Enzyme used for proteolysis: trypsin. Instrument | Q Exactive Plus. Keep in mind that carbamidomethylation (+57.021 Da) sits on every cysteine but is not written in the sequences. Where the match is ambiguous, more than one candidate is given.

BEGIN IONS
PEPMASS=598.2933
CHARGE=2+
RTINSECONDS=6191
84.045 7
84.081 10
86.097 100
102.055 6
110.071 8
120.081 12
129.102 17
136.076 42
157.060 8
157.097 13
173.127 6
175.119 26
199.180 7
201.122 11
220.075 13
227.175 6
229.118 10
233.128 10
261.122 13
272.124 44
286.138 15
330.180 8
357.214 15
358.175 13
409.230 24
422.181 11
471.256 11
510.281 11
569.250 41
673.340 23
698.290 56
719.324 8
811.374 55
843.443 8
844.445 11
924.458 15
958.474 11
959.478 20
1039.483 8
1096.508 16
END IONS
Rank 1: VGDLLEFSCR 99%
PTMs: only the fixed ones | Chemical formula: C51H82N14O17S | Monoisotopic mass: 1194.5703 Da
Peak assignments:
Imm-L/I: 86.097
y_5: 698.290
y_6: 811.374
b_3: 272.124
y_4: 569.250
y_1: 175.119
a_2: 129.102
y_9: 1096.508
int GDL: 286.138
y_7: 924.458
b_2: 157.097
Imm-F: 120.081
int DL-CO: 201.122
y_3: 422.181
int DL: 229.118
y_8: 1039.483
int LL-CO: 199.180
Imm-E-H2O: 84.045
Imm-E: 102.055
int LL: 227.175